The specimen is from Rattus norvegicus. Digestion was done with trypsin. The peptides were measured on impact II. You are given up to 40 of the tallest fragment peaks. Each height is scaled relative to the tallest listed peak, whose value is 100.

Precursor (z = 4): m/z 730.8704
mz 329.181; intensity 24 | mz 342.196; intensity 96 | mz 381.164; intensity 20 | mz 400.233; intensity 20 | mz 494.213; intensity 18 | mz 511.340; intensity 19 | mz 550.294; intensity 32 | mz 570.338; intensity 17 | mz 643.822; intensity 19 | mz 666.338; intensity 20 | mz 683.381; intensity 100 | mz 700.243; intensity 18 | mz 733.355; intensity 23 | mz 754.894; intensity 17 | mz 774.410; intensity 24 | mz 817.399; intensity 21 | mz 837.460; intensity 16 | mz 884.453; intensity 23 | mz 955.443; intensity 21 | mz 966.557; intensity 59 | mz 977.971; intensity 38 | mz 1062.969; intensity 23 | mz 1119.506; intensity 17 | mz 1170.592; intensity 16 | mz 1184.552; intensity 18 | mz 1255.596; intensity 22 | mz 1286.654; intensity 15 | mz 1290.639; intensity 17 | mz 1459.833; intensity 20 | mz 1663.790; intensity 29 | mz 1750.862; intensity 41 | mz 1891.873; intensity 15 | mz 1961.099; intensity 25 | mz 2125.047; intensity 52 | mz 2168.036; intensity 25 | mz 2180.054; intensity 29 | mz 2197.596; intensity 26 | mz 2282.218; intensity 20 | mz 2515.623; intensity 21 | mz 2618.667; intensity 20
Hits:
#1 GPAGPIGPP[Oxidation]GPAGQP[Oxidation]GDKGEGGAP[Oxidation]GLP[Oxidation]GIAGPR - long shot
Measured neutral mass: 2919.452 Da
Peaks accounted for: 342.196 [y7(2+)] | 400.233 [y4] | 550.294 [b7] | 570.338 [y6] | 683.381 [y7] | 977.971 [b23(2+)] | 1170.592 [b14] | 1750.862 [y19]